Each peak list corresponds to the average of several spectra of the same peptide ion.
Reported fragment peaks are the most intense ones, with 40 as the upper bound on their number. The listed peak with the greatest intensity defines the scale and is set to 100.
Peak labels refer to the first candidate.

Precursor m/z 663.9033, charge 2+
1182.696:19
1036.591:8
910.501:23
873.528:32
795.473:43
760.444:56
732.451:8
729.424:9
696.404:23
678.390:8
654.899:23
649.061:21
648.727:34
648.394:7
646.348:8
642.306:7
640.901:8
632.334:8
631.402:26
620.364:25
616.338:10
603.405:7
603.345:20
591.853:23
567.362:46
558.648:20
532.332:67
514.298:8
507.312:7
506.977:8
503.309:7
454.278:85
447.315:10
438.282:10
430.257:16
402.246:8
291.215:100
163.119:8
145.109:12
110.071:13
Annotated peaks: y1 at 291.215, y2 at 454.278, y3 at 567.362, y4 at 696.404, y5 at 795.473, y6 at 910.501, b2 at 532.332, b3 at 631.402, b4 at 760.444, b5 at 873.528, b6 at 1036.591, y4-H2O at 678.390, a3 at 603.405, a4 at 732.451, precursor-H2O 2+ at 654.899, cleaved tag at 145.109
Best match: (+144.10)-K(+144.10)DVEIYK(+144.10)
Estimated probability: 99%
Close rivals: n/a
Mods: an iTRAQ 4-plex tag on the N-terminus, an iTRAQ 4-plex tag on K1 and an iTRAQ 4-plex tag on K7
Formula: C53[13C]9H103N12[15N]3O16
Matched intensity: 64%
From protein: Multidrug resistance protein 1 (PF3D7_0523000, Q7K6A5)
Protein positions: 391-397
Protein's organism: Plasmodium falciparum

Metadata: Organism(s): Plasmodium falciparum. Fragmentation method: HCD.